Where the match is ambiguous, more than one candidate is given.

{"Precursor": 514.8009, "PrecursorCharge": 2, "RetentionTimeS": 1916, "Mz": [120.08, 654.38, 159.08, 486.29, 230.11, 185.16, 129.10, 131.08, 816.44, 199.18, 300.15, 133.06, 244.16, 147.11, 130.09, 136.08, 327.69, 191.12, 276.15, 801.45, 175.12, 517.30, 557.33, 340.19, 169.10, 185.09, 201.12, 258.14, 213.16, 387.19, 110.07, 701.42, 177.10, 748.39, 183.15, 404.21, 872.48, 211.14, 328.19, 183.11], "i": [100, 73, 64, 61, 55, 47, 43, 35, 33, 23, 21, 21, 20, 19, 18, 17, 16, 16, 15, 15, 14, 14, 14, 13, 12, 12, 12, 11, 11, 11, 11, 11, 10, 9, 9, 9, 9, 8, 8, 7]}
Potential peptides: {"VLDAIIQEK": "99%"}
Elemental formula: C46H81N11O15
Mass error: -4.0 ppm
Intensity explained: 29%
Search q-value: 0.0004
From protein: Structural maintenance of chromosomes protein 4 (SMC4, Q9NTJ3)
Measured neutral mass: 1027.587 Da
Interpreted peaks: 147.11 (y1+), 276.15 (y2+), 404.21 (y3+), 517.30 (y4+), 701.42 (y6+), 816.44 (y7+), 213.16 (b2+), 328.19 (b3+), 129.10 (y1-H2O+), 130.09 (y1-NH3+), 258.14 (y2-H2O+), 387.19 (y3-NH3+), 185.16 (a2+), 300.15 (internal LDA)

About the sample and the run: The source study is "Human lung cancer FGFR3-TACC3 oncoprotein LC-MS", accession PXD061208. Sample: Homo sapiens. RIPA lysis, anti-FLAG M2 bead immunoprecipitation, FASP trypsin digestion; nanoLC (C18, 60 min gradient) on Orbitrap Exploris 480 with FAIMS (-40/-60 V), DDA HCD, label-free. Digestion protease: trypsin. Mass spectrometer: Orbitrap Exploris 480. Fragmentation method: HCD.